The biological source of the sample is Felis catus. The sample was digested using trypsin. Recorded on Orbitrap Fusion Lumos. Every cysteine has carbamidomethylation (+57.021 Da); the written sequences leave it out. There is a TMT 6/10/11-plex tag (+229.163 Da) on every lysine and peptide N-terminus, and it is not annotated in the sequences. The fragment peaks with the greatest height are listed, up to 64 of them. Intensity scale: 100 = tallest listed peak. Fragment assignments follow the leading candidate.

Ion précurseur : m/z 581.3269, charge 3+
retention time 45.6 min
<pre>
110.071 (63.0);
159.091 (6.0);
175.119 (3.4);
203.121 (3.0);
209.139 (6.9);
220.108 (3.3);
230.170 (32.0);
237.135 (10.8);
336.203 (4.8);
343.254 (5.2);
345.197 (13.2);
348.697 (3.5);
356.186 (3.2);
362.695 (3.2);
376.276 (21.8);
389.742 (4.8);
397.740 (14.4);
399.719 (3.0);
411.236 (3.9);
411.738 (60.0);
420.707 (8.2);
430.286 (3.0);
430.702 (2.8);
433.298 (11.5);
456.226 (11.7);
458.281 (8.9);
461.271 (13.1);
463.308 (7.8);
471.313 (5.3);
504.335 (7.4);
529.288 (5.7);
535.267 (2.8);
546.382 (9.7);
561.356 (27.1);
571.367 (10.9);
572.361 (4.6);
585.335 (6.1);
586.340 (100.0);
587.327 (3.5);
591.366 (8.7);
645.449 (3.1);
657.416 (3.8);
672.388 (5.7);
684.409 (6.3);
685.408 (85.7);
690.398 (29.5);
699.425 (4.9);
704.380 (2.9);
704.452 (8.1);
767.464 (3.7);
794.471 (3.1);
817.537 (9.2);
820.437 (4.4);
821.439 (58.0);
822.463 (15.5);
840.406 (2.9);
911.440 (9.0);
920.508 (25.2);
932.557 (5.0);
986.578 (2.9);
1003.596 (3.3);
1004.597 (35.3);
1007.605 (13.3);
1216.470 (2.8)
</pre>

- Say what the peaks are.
  y1 +K at 376.276, y2 +Q at 504.335, y3 +G at 561.356, y4 +E at 690.398, y5 +M at 821.439, y6 +V at 920.508, y7++ +H at 529.288, b1 +L at 343.254, b2 +Q at 471.313, b3 +D at 586.340, b4 +V at 685.408, b5 +H at 822.463, b5++ at 411.738, b6++ +V at 461.271, y4-H2O at 672.388, a4 at 657.416, a5 at 794.471, VH-CO internal at 209.139, VH internal at 237.135, VHV internal at 336.203, imm. H at 110.071, whole tag at 230.170

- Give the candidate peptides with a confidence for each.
  LQDVHVMEGQK (prob. 0.99)

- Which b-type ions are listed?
  b1, b2, b3, b4, b5 and b6.

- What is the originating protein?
  Myosin light chain kinase, smooth muscle (MYLK, A0ABI7XV90), residues 1256 to 1266.

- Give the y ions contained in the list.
  y1, y2, y3, y4, y5, y6 and y7.